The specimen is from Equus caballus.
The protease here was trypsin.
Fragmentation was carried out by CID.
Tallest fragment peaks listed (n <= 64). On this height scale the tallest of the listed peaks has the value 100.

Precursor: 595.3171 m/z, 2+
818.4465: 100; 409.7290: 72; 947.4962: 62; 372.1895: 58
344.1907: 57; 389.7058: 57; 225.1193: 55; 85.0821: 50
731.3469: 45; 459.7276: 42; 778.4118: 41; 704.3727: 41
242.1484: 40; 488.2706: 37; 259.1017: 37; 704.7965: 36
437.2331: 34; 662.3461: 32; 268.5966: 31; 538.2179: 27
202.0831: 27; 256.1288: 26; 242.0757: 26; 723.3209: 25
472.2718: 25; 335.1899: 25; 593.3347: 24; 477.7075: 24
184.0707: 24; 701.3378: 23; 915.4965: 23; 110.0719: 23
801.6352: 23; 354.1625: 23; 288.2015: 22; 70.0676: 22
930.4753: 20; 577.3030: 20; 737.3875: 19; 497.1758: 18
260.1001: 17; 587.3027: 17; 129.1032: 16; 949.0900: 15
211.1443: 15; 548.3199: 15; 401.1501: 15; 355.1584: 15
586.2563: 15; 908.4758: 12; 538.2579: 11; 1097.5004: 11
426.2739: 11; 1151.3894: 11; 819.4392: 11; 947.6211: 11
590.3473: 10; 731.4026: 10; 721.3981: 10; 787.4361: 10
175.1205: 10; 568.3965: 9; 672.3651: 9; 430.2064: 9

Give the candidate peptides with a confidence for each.
NSGLPQGTFIR
Confidence: 99%
Could also be: n/a

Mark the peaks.
imm P 70.0676 | y(1) 175.1205 | b(2)-H2O 184.0707 | b(2) 202.0831 | b(3)-NH3 242.0757 | b(3) 259.1017 | y(2) 288.2015 | a(4) 344.1907 | b(4)-NH3 355.1584 | b(4) 372.1895 | y(7)++ 409.7290 | y(5) 593.3347 | y(6)-NH3 704.3727 | y(6) 721.3981 | y(7) 818.4465

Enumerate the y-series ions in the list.
y1, y2, y5, y6 and y7.

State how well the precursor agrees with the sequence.
Error in ppm: -4.6 (calculated m/z 595.3198).

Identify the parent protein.
EF-hand domain-containing family member C2 (EFHC2, A0A3Q2IC36), residues 156 to 166.